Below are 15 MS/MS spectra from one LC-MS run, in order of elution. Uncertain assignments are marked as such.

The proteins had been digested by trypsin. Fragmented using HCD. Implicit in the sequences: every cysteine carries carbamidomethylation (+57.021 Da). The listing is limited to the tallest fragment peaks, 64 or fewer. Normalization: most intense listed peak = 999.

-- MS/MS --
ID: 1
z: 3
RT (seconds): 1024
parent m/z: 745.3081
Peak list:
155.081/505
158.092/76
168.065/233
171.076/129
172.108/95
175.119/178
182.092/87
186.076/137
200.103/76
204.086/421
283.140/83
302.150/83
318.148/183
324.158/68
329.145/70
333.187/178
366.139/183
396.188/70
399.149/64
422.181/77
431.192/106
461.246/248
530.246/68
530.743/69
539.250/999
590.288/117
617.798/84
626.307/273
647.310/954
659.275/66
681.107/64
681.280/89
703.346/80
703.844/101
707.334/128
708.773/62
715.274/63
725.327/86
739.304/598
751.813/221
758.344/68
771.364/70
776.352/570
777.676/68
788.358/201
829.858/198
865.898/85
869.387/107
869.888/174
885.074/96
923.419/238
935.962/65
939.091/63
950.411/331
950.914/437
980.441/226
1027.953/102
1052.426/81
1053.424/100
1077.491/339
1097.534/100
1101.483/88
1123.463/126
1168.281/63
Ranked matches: {"QAESCGVGQGHAENQCVSCR": "confident"}
Explained intensity: 20%
Bond coverage: 11 of 19
Residues whose order the peaks leave open: S4-C5, G6-V7, G8-Q9, G10-H11, E13-Q15, C16-V17, S18-C19
Peak labels: 175.119 (y1), 422.181 (y3), 681.280 (y5), 1052.426 (y8), 1123.463 (y9), 659.275 (y11^2), 751.813 (y13^2), 829.858 (y15^2), 1053.424 (y19^2), 200.103 (b2), 329.145 (b3), 158.092 (y1-17), 182.092 (b2-18), 399.149 (b4-17), 715.274 (b7-17), 172.108 (a2), 739.304 (parent-18^3)

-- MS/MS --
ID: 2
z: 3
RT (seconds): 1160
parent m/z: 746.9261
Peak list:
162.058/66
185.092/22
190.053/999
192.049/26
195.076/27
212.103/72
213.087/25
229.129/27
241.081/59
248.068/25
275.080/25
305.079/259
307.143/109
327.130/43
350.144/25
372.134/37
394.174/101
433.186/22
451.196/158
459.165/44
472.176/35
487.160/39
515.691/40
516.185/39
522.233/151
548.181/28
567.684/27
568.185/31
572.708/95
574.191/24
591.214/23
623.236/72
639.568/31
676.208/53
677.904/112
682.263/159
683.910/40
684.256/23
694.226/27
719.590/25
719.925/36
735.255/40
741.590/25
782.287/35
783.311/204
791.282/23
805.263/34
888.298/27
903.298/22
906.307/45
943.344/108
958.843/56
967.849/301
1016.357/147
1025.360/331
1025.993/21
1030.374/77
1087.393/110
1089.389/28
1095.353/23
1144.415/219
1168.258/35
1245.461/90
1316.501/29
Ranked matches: {"[+42.0106]-M[+15.9949]DPNCSCATGGSCTCAGSCK": "confident"}
Explained intensity: 84%
Bond coverage: 15 of 19
Residues whose order the peaks leave open: P3-C5, S6-C7, C19-K20
Peak labels: 307.143 (y2), 394.174 (y3), 451.196 (y4), 522.233 (y5), 682.263 (y6), 783.311 (y7), 943.344 (y8), 472.176 (y8^2), 1030.374 (y9), 515.691 (y9^2), 1087.393 (y10), 1144.415 (y11), 572.708 (y11^2), 1245.461 (y12), 623.236 (y12^2), 1316.501 (y13), 782.287 (y15^2), 967.849 (y18^2), 1025.360 (y19^2), 683.910 (y19^3), 190.053 (b1), 305.079 (b2), 676.208 (b5), 1095.353 (b9), 433.186 (y4-18), 958.843 (y18-18^2), 1016.357 (y19-18^2), 241.081 (b2-64), 162.058 (a1), 185.092 (int. DP-28), 212.103 (int. PN), 213.087 (int. DP), 248.068 (int. CS), 275.080 (int. NC), 327.130 (int. DPN), 372.134 (int. PNC), 459.165 (int. PNCS), 487.160 (int. DPNC)

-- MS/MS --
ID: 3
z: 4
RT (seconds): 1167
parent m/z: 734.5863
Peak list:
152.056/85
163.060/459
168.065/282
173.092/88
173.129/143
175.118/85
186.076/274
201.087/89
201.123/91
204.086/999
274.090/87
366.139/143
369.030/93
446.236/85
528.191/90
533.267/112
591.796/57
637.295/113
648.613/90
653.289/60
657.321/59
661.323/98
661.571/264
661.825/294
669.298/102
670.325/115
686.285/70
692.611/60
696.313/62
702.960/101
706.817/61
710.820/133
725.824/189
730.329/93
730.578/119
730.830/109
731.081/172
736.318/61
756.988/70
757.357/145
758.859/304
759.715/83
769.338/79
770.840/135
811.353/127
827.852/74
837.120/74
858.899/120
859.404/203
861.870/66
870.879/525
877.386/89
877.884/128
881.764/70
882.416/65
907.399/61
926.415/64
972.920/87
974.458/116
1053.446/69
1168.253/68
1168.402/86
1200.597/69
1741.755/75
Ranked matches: {"LSQNSM[+15.9949]HSSPASSNYQQTTISHSPSSR": "fairly confident"}
Explained intensity: 17%
Bond coverage: 8 of 26
Residues whose order the peaks leave open: L1-S2, Q3-S9, P10-Q16, Q17-I20, P24-S26
Peak labels: 175.118 (y1), 446.236 (y4), 533.267 (y5), 670.325 (y6), 757.357 (y7), 1200.597 (y11), 974.458 (y18^2), 201.123 (b2), 591.796 (y11-18^2), 173.129 (a2), 730.329 (parent-17^4), 730.578 (parent-17^4 iso1), 730.830 (parent-17^4 iso2), 731.081 (parent-17^4 iso3)

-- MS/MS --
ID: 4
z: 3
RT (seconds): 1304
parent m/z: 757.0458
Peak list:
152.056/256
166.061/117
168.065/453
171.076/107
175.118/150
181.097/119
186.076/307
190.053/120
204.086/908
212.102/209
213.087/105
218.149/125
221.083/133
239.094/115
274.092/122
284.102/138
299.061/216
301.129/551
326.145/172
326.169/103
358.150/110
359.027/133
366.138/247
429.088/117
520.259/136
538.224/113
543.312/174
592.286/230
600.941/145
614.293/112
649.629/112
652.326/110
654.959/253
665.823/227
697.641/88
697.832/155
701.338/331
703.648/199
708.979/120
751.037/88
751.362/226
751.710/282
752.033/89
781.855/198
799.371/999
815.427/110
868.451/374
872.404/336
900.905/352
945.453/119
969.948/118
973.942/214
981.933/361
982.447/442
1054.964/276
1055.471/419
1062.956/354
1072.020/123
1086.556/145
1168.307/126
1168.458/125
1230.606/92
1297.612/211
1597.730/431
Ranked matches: {"KPNTVSTSHSGSFAPNNPDLAK": "fairly confident"}
Explained intensity: 17%
Bond coverage: 8 of 21
Residues whose order the peaks leave open: K1-S8, H9-S10, G11-S12, P15-N17, P18-D19, A21-K22
Peak labels: 218.149 (y2), 543.312 (y5), 868.451 (y8), 1086.556 (y10), 1230.606 (y12), 815.427 (b8), 520.259 (b10^2), 592.286 (b12^2), 665.823 (b13^2), 701.338 (b14^2), 969.948 (b19^2), 751.037 (parent-18^3), 751.362 (parent-17^3)

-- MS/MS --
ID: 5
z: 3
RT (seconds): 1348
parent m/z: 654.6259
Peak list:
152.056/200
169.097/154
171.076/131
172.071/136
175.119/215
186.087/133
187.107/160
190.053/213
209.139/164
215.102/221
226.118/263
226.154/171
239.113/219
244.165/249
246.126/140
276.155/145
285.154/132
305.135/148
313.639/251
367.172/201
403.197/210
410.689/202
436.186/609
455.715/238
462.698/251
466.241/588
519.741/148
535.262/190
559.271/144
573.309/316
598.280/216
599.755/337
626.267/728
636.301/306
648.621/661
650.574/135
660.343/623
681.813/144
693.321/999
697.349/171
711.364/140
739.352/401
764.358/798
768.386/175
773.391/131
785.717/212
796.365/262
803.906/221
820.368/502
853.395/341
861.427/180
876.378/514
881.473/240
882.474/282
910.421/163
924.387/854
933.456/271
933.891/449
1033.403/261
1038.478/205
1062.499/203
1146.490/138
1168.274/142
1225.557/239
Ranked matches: {"HTQVCINGQCAGSICEK": "confident"}
Explained intensity: 49%
Bond coverage: 13 of 16
Residues whose order the peaks leave open: H1-T2, S13-I14, E16-K17
Peak labels: 276.155 (y2), 436.186 (y3), 636.301 (y5), 693.321 (y6), 764.358 (y7), 924.387 (y8), 462.698 (y8^2), 239.113 (b2), 367.172 (b3), 466.241 (b4), 626.267 (b5), 313.639 (b5^2), 739.352 (b6), 853.395 (b7), 910.421 (b8), 455.715 (b8^2), 1038.478 (b9), 519.741 (b9^2), 599.755 (b10^2), 711.364 (a6), 648.621 (parent-18^3), 172.071 (int. NG), 186.087 (int. GQ), 285.154 (int. ING)

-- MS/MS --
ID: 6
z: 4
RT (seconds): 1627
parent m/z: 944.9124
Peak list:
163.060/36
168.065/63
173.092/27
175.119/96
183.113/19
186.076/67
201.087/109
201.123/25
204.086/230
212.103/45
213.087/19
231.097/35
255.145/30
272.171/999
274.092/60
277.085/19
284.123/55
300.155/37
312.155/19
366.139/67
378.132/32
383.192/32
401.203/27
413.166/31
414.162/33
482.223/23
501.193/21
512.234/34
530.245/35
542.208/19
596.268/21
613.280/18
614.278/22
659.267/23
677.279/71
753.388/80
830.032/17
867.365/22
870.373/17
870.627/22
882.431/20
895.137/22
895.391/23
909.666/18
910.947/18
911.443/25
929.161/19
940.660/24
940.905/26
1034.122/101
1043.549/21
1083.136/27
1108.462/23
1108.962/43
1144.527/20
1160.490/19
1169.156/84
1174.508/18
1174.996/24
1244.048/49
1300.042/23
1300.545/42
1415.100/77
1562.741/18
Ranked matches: {"AEVTEM[+15.9949]PNSDSLPEDAEVHCDSAAVSHEPTPADPR": "fairly confident"}
Explained intensity: 69%
Bond coverage: 10 of 34
Residues whose order the peaks leave open: A1-E2, P7-L12, P13-H27, P29-D33
Peak labels: 175.119 (y1), 272.171 (y2), 753.388 (y7), 882.431 (y8), 1244.048 (y23^2), 1034.122 (y29^3), 1083.136 (y30^3), 201.087 (b2), 300.155 (b3), 401.203 (b4), 530.245 (b5), 677.279 (b6), 1169.156 (b33^3), 255.145 (y2-17), 383.192 (b4-18), 512.234 (b5-18), 613.280 (b6-64), 659.267 (b6-18), 870.373 (b8-18), 173.092 (a2), 940.660 (parent-17^4), 183.113 (int. VT-18), 201.123 (int. VT), 212.103 (int. PN), 213.087 (int. DP), 231.097 (int. TE), 277.085 (int. EM[+15.9949]), 284.123 (int. PAD), 378.132 (int. TEM[+15.9949]), 413.166 (int. PEDA), 414.162 (int. PNSD), 482.223 (int. PTPAD), 501.193 (int. PNSDS), 542.208 (int. PEDAE), 614.278 (int. PNSDSL), 940.905 (parent-17^4 iso1)

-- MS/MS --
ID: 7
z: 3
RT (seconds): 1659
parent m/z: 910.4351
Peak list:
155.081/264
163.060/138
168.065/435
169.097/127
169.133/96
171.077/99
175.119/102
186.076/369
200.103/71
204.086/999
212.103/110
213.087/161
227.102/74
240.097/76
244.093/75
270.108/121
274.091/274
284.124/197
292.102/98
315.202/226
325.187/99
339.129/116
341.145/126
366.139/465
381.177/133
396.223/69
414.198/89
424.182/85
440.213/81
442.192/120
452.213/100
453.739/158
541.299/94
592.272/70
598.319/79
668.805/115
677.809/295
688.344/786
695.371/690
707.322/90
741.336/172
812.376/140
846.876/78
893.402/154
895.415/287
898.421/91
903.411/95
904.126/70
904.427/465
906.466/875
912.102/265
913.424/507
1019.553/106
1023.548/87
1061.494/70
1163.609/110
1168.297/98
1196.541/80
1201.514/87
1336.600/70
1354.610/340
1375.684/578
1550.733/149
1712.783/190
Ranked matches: {"APVQDTEATPGEGTPDGSLPNPGPEPAK": "confident"}
Explained intensity: 58%
Bond coverage: 14 of 27
Residues whose order the peaks leave open: A1-P2, V3-Q4, D5-E7, P10-E12, G13-T14, P15-D16, G17-S18, P20-N21, P24-E25, P26-K28
Peak labels: 315.202 (y3), 541.299 (y5), 598.319 (y6), 695.371 (y7), 906.466 (y9), 453.739 (y9^2), 1019.553 (y10), 1163.609 (y12), 1375.684 (y14), 688.344 (y14^2), 169.097 (b2), 396.223 (b4), 741.336 (b7), 812.376 (b8), 913.424 (b9), 1196.541 (b12), 1354.610 (b14), 895.415 (b9-18), 1336.600 (b14-18), 904.427 (parent-18^3), 155.081 (int. PG), 212.103 (int. PN), 213.087 (int. PD), 227.102 (int. PE), 244.093 (int. QD), 270.108 (int. PDG), 284.124 (int. PGE), 325.187 (int. PVQ), 341.145 (int. PGEG), 381.177 (int. PGPE), 440.213 (int. PVQD), 442.192 (int. PGEGT), 592.272 (int. PNPGPE)

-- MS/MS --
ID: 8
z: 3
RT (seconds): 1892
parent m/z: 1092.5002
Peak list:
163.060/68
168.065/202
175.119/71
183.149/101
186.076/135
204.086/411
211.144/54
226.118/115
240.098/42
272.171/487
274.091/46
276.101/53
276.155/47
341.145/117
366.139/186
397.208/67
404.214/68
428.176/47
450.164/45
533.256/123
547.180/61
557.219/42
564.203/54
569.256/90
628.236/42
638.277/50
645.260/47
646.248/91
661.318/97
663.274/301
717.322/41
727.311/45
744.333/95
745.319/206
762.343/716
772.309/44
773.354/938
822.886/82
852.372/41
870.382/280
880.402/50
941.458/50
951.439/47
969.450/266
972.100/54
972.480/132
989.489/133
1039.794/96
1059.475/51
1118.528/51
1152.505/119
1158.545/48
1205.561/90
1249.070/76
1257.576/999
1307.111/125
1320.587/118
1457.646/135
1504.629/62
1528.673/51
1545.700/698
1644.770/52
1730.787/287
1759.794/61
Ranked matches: {"SSM[+15.9949]QNVVPIGEGDSVDVPQDSESQLQEQEK": "confident"}
Explained intensity: 70%
Bond coverage: 17 of 29
Residues whose order the peaks leave open: S1-Q4, P8-I9, G10-E11, G12-V15, P18-Q19, S23-L25, E29-K30
Peak labels: 276.155 (y2), 404.214 (y3), 533.256 (y4), 661.318 (y5), 989.489 (y8), 1118.528 (y9), 1205.561 (y10), 1320.587 (y11), 1545.700 (y13), 773.354 (y13^2), 1644.770 (y14), 822.886 (y14^2), 1759.794 (y15), 880.402 (y15^2), 1059.475 (y19^2), 1152.505 (y21^2), 1257.576 (y23^2), 1307.111 (y24^2), 450.164 (b4), 564.203 (b5), 663.274 (b6), 762.343 (b7), 972.480 (b9), 1158.545 (b11), 1730.787 (b17), 1528.673 (y13-17), 1249.070 (y23-17^2), 547.180 (b5-17), 645.260 (b6-18), 646.248 (b6-17), 744.333 (b7-18), 745.319 (b7-17), 183.149 (int. PI-28), 211.144 (int. PI), 226.118 (int. PQ), 276.101 (int. M[+15.9949]Q), 341.145 (int. PQD), 397.208 (int. PIGE), 428.176 (int. PQDS), 557.219 (int. PQDSE), 569.256 (int. PIGEGD)

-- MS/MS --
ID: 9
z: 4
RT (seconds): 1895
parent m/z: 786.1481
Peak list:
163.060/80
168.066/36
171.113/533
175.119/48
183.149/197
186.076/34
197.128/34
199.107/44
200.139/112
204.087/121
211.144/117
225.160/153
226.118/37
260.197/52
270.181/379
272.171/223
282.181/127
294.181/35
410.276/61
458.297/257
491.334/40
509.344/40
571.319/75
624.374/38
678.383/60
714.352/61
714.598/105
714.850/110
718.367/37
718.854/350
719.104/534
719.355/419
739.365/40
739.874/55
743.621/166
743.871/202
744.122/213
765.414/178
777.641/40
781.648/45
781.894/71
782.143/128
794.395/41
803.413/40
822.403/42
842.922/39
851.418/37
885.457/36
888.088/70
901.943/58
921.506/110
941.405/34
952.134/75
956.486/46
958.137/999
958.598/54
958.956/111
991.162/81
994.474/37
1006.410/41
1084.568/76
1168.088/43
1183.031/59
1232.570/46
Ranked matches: {"GIVPLAKVDCTANTNTCNKYGVSGYPTLK": "confident"}
Explained intensity: 73%
Bond coverage: 15 of 28
Residues whose order the peaks leave open: G1-I2, P4-L5, A6-T11, C17-K19, G21-V22, G24-Y25, P26-T27, L28-K29
Peak labels: 260.197 (y2), 458.297 (y4), 678.383 (y6), 765.414 (y7), 921.506 (y9), 1084.568 (y10), 743.871 (y13^2), 794.395 (y14^2), 851.418 (y15^2), 901.943 (y16^2), 958.956 (y17^2), 994.474 (y18^2), 888.088 (y24^3), 958.137 (y26^3), 718.854 (y26^4), 991.162 (y27^3), 743.621 (y27^4), 171.113 (b2), 270.181 (b3), 781.648 (parent-18^4), 781.894 (parent-17^4), 183.149 (int. PL-28), 197.128 (int. VP), 199.107 (int. PT), 200.139 (int. AK), 211.144 (int. PL), 282.181 (int. PLA), 410.276 (int. PLAK), 509.344 (int. PLAKV), 624.374 (int. PLAKVD), 719.104 (y26^4 iso1), 719.355 (y26^4 iso2), 782.143 (parent-17^4 iso1)

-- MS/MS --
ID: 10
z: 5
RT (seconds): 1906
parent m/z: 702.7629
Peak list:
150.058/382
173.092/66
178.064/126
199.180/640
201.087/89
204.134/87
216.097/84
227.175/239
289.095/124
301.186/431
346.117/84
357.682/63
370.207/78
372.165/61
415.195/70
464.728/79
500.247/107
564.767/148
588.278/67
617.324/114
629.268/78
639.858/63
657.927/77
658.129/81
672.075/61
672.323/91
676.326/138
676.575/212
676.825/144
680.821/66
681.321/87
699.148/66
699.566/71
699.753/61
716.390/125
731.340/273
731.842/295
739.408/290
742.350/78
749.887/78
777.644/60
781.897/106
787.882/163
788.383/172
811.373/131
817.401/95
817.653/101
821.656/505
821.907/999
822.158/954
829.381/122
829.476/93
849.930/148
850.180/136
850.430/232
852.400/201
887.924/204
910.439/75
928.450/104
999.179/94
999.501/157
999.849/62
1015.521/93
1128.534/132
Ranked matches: {"IICQGFTGKQGTFHSQQALEYGTKLVGGTTPGK": "fairly confident"}
Explained intensity: 19%
Bond coverage: 9 of 32
Residues whose order the peaks leave open: C3-Q4, G5-H14, S15-E20, Y21-K24, G27-T30, G32-K33
Peak labels: 204.134 (y2), 301.186 (y3), 617.324 (y7), 716.390 (y8), 829.476 (y9), 639.858 (y13^2), 999.179 (y29^3), 227.175 (b2), 788.383 (b14^2), 199.180 (a2)

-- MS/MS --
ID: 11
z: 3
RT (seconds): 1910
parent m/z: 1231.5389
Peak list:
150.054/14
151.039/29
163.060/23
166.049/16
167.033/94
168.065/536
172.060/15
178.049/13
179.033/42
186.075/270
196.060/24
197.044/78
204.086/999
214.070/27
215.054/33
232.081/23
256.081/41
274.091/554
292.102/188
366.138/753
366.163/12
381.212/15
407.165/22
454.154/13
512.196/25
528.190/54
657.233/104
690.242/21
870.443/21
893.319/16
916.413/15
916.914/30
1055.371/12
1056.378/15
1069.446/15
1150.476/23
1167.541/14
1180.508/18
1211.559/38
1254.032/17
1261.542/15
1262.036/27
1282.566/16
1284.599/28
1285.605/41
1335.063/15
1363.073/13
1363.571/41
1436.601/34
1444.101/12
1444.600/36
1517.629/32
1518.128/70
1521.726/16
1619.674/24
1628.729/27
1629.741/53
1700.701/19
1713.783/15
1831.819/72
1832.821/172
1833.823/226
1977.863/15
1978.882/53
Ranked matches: {"EHPSSSMPFAECPPEGCLASPAAAPEDGPQTQSPR": "tentative"}
Peak labels: 870.443 (y8), 1211.559 (y11), 1521.726 (y15), 1713.783 (y33^2)

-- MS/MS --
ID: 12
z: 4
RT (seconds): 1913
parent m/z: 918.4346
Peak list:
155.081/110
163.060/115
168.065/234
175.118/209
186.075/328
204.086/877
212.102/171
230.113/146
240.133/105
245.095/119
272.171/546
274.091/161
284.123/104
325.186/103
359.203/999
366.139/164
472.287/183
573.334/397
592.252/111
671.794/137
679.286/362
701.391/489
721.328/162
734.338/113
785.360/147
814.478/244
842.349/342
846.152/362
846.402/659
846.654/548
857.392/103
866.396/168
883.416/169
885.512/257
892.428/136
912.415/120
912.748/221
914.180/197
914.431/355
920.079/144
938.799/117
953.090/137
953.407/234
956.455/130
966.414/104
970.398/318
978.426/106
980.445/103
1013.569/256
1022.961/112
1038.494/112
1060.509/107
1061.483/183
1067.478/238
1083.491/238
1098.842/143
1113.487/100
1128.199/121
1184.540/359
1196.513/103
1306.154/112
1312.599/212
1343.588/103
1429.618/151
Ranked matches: {"EKEPSYPM[+15.9949]PVQETQAPESPGENSEQALQTLSPR": "fairly confident"}
Explained intensity: 35%
Bond coverage: 13 of 32
Residues whose order the peaks leave open: E1-Y6, P7-M8, P9-A15, P16-S18, P19-E24
Peak labels: 175.118 (y1), 272.171 (y2), 359.203 (y3), 472.287 (y4), 573.334 (y5), 701.391 (y6), 814.478 (y7), 885.512 (y8), 1013.569 (y9), 734.338 (b6), 978.426 (b8), 866.396 (b15^2), 1022.961 (b18^2), 240.133 (b2-18), 857.392 (b15-18^2), 914.180 (parent-17^4), 284.123 (int. PGE), 325.186 (int. PVQ), 914.431 (parent-17^4 iso1)

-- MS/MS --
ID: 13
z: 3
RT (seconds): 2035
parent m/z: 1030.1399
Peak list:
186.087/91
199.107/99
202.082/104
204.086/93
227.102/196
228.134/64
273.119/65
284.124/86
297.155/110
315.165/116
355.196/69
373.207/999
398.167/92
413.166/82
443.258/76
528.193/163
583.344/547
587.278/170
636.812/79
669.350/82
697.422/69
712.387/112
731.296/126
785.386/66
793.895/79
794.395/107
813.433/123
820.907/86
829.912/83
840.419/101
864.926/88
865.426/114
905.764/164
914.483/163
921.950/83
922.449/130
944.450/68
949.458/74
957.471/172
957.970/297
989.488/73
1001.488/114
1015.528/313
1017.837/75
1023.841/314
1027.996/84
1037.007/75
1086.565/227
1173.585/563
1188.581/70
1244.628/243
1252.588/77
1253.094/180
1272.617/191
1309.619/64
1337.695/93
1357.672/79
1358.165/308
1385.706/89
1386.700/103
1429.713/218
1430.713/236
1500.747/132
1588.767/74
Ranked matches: {"EEDPPGEEDLPGEEDLPGEEDLPEVKPK": "tentative"}
Peak labels: 697.422 (y6), 1337.695 (y12), 669.350 (y12^2), 989.488 (y18^2), 1309.619 (y24^2), 905.764 (y25^3), 583.344 (y5-17), 1252.588 (y23-17^2), 1253.094 (y23-17^2 iso1)
Likely interfering peptide: VGGTKPAGGDFGEVLNSAANASATTTEPLPEK [z=3] - 315.165 (b4), 373.207 (y3), 443.258 (b5), 712.387 (y6), 813.433 (y7), 840.419 (b10), 914.483 (y8), 1015.528 (y9), 1086.565 (y10), 1244.628 (y12), 1272.617 (b14), 1385.706 (b15), 1429.713 (y14), 1500.747 (y15)

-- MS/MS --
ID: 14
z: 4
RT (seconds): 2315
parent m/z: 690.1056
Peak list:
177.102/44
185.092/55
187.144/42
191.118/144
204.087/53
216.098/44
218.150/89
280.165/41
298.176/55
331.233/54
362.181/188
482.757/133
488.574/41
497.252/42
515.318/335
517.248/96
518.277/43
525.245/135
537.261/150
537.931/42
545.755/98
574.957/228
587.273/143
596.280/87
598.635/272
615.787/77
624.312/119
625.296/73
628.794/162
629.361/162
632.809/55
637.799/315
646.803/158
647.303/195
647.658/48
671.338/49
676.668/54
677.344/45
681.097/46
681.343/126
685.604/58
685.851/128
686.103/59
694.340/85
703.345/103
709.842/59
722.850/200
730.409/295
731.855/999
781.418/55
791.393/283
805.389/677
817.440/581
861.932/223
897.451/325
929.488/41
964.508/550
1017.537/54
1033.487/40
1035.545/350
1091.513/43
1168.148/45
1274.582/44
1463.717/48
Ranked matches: {"[-17.0265]-QLHYVGHSQGTTIGFIAFSTNPSLAK": "confident"}
Explained intensity: 84%
Bond coverage: 18 of 25
Residues whose order the peaks leave open: Q1-H3, G6-Q9, P22-S23, A25-K26
Peak labels: 218.150 (y2), 331.233 (y3), 515.318 (y5), 629.361 (y6), 730.409 (y7), 817.440 (y8), 964.508 (y9), 482.757 (y9^2), 1035.545 (y10), 518.277 (y10^2), 362.181 (b3), 525.245 (b4), 624.312 (b5), 1033.487 (b9), 517.248 (b9^2), 545.755 (b10^2), 596.280 (b11^2), 646.803 (b12^2), 703.345 (b13^2), 731.855 (b14^2), 805.389 (b15^2), 537.261 (b15^3), 861.932 (b16^2), 574.957 (b16^3), 897.451 (b17^2), 598.635 (b17^3), 647.658 (b18^3), 676.668 (b19^3), 1017.537 (y10-18), 587.273 (b11-18^2), 1274.582 (b12-18), 637.799 (b12-18^2), 694.340 (b13-18^2), 722.850 (b14-18^2), 497.252 (a4), 685.604 (parent-18^4), 685.851 (parent-17^4), 185.092 (int. PS), 216.098 (int. SQ), 280.165 (int. PSL-18), 298.176 (int. PSL), 647.303 (b12^2 iso1), 686.103 (parent-17^4 iso1)

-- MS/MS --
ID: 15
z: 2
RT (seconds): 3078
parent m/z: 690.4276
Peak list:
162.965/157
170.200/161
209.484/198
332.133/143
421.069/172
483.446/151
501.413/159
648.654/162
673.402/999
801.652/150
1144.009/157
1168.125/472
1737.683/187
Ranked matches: {"IPAKLSPTQLRR": "tentative"}
Peak labels: 673.402 (y5)